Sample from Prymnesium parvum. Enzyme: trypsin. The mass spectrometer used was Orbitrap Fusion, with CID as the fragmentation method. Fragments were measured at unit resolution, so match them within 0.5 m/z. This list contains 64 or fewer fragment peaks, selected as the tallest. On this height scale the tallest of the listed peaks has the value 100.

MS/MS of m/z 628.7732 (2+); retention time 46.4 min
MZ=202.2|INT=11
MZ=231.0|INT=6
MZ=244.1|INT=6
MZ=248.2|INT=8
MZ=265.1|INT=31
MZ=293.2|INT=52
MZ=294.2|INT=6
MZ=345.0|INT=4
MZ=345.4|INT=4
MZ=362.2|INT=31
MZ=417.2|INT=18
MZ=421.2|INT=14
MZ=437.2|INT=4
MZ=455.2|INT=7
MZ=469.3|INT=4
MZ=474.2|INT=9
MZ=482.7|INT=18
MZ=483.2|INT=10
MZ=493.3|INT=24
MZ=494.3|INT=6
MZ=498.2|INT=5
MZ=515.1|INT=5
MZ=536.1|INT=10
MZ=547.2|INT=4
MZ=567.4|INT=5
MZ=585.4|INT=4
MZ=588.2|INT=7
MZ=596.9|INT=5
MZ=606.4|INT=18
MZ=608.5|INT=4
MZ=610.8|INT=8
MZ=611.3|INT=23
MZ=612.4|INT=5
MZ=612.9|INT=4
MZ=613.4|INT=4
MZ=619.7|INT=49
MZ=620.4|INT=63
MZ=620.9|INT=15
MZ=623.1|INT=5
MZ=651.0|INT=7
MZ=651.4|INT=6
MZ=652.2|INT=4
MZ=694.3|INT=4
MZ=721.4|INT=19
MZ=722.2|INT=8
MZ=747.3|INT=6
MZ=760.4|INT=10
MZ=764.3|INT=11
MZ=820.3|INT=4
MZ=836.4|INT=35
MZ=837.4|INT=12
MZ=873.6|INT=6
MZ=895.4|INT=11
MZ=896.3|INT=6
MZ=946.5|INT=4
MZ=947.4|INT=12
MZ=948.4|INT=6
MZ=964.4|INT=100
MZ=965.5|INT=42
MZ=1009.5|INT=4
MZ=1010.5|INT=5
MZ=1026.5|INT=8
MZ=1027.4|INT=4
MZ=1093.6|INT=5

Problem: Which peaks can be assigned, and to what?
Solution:
- y2 +TK, 248.2
- y3 +N, 362.2
- y4 +M, 493.3
- y5 +L, 606.4
- y6 +D, 721.4
- y7 +D, 836.4
- y8 +Q, 964.4
- y8^2+, 482.7
- b2 +YE, 293.2
- b3 +Q, 421.2
- b4 +D, 536.1
- b5 +D, 651.4
- b6 +L, 764.3
- b7 +M, 895.4
- b8 +N, 1009.5
- y8-H2O, 946.5
- y8-NH3, 947.4
- b6-NH3, 747.3
- a2, 265.1
- p-H2O^2+, 619.7
- y4 isotope, 494.3
- y6 isotope, 722.2
- y7 isotope, 837.4
- b7 isotope, 896.3
- y8-NH3 isotope, 948.4
- y8 isotope, 965.5

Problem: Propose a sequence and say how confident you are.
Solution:
1) YEQDDLMNTK 99%

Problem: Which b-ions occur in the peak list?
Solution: b2, b3, b4, b5, b6, b7 and b8.

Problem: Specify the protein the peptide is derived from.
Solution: Tetratricopeptide repeat protein 30 (AB1Y20_000279, A0AB34K5E6), residues 154 to 163.

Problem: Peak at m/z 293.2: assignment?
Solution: What appears at m/z 293.2 is b2, namely the first 2 residues (YE), charge 1+.

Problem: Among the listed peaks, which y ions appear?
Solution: y2, y3, y4, y5, y6, y7 and y8.